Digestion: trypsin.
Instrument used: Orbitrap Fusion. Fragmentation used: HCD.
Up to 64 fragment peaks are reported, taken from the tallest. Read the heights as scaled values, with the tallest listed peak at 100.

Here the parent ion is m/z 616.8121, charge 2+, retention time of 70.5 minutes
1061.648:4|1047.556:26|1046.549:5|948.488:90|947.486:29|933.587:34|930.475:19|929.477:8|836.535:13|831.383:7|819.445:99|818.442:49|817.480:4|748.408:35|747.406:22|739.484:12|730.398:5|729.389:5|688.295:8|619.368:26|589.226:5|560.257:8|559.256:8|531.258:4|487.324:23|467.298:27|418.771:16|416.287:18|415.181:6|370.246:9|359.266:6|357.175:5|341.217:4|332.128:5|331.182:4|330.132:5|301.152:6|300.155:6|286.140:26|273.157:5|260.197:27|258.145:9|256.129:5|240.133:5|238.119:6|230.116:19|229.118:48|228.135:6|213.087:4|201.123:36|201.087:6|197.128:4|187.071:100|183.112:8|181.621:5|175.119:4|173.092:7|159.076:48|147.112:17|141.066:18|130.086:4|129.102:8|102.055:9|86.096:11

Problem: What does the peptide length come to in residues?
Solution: 12 residues long.

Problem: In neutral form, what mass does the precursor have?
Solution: 1231.610 Da, from (m/z − 1.00728) × 2.

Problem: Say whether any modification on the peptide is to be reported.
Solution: None.

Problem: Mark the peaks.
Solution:
- b2, 187.071
- y8, 818.442
- a2, 159.076
- y9, 947.486
- y2, 260.197
- b3, 286.140
- y5, 487.324
- y7, 747.406
- y4, 416.287
- y1, 147.112
- immonium L/I, 86.096
- immonium E, 102.055
- a3, 258.145
- y9-H2O, 929.477
- y1-H2O, 129.102
- y3, 359.266
- internal VEA, 300.155
- internal AGV, 228.135
- b4, 415.181
- internal EAE, 330.132
- y10, 1046.549
- internal AEM, 332.128
- y7-H2O, 729.389
- internal AGVL, 341.217
- y1-NH3, 130.086

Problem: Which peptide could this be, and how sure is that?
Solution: GEVEAEMAGVLK
Probability: 0.99

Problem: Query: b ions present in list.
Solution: b2, b3 and b4.